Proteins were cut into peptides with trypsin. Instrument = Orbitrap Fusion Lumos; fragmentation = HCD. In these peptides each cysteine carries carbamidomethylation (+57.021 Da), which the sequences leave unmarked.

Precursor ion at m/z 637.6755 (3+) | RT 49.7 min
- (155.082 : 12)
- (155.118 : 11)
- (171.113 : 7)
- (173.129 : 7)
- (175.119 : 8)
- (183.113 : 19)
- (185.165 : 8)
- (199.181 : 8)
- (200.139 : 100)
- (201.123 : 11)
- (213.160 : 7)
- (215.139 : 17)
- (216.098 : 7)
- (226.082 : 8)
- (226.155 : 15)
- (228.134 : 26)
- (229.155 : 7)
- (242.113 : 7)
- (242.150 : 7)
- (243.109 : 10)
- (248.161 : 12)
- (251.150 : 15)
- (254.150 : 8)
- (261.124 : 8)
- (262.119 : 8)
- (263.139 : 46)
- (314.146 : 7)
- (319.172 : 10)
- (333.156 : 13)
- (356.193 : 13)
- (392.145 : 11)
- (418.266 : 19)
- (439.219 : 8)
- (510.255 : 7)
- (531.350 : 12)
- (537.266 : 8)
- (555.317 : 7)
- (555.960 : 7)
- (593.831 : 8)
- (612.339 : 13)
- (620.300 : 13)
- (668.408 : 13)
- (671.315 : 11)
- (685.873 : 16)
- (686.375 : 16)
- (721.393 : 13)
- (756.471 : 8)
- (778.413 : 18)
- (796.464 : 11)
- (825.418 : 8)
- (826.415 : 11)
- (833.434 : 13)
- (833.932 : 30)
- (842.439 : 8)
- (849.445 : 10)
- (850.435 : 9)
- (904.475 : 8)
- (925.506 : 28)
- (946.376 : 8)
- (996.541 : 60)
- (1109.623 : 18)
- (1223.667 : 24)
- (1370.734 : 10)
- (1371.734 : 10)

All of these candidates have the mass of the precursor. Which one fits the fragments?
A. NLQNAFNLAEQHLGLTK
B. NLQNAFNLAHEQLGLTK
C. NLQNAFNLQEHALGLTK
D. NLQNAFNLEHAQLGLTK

The answer is A.

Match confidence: near certain, 99%
Peak annotations:
- 200.139: a(2)
- 996.541: y(9)
- 833.932: y(15)-NH3^2
- 925.506: y(8)
- 228.134: b(2)
- 1223.667: y(11)
- 418.266: y(4)
- 1109.623: y(10)
- 778.413: y(14)^2
- 215.139: LT internal
- 686.375: y(12)^2 iso1
- 685.873: y(12)^2
- 251.150: HL internal
- 721.393: y(13)^2
- 668.408: y(6)
- 333.156: NAF internal
- 612.339: y(11)^2
- 356.193: b(3)
- 833.434: y(15)-H2O^2
- 531.350: y(5)
- 248.161: y(2)
- 671.315: b(6)-NH3
- 796.464: y(7)
- 201.123: y(4)-NH3^2
- 1371.734: y(12) iso1
- 1370.734: y(12)
- 243.109: QN internal
- 262.119: FN internal
- 842.439: y(15)^2
- 242.150: LQ internal
- 314.146: QNA internal
- 171.113: LG internal
- 555.317: y(10)^2